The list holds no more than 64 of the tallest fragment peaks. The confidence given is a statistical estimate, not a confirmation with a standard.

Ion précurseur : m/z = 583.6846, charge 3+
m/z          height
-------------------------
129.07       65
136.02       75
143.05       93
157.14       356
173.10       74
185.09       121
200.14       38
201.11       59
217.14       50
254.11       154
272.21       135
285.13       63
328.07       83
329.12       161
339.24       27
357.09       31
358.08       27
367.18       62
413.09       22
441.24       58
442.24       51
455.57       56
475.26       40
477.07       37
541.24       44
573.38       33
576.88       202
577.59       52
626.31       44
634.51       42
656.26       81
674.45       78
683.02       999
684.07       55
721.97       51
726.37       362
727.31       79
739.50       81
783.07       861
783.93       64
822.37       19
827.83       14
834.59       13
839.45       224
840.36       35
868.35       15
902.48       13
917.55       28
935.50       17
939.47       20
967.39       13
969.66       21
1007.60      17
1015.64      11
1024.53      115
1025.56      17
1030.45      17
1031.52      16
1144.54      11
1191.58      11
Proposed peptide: AISIPDSLGRLPLGIAR - 0.99
Modifications: none | Elemental formula: C78H137N23O22 | Theoretical neutral mass: 1748.0309 Da | Mass error: +0.6 ppm | Intensity explained: 59% | Cleavages seen: 9 of 16 | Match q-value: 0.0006 | Source protein: Calmodulin-binding transcription activator 1 (Camta1, A2A891) | Taxon: Mus musculus | Stretches of unproven order: S7-L8, G9-R10, P12-R17
Peaks accounted for: 626.31 y(6); 739.50 y(7); 477.07 y(9) 2+; 576.88 y(11) 2+; 634.51 y(12) 2+; 683.02 y(13) 2+; 783.07 y(15) 2+; 839.45 y(16) 2+; 185.09 b(2); 272.21 b(3); 254.11 b(3)-H2O; 367.18 b(4)-H2O; 656.26 a(7); 157.14 a(2) or y(1)-H2O

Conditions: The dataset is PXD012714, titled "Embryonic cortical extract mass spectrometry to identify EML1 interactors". The sample was taken from Mus musculus. Conditions of this sample: strain: Swiss; material: embryonic cerebral cortex lysate; time: embryonic day 13.5; extract: Strep-Tactin pull-down, on-bead tryptic digest. Proteins were digested with trypsin. Instrument: Orbitrap Fusion; fragmentation: HCD. Fragment m/z values are accurate only to about 0.5.